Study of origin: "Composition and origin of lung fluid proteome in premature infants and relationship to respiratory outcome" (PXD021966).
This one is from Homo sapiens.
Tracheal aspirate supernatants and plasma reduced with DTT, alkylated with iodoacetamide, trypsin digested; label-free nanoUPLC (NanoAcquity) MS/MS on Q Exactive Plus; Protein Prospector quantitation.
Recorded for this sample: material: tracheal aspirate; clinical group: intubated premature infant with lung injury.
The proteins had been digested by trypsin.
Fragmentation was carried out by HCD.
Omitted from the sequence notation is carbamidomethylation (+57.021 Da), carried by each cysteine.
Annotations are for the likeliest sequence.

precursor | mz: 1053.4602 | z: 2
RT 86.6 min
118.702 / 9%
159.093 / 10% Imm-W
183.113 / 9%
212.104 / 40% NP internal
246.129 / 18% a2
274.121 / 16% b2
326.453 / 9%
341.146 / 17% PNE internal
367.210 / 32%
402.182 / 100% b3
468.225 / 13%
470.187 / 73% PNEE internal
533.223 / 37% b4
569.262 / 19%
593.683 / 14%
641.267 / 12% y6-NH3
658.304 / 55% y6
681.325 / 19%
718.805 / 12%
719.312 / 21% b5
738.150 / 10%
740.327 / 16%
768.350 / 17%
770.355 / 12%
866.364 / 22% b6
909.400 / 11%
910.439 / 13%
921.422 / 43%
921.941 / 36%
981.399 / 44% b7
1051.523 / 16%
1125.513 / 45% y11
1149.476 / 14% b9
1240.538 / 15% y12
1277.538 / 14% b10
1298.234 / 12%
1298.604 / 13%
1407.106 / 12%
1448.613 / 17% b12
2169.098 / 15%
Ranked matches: {"CIQMWFDPAQGNPNEEVA": "99%"}
Intensity explained: 61% | Cleavages seen: 9 of 17 | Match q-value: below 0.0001 | Taxon: Homo sapiens | Precursor neutral mass: 2104.906 Da | Order taken from the database: C1-I2, P8-A9, G11-N12, P13-A18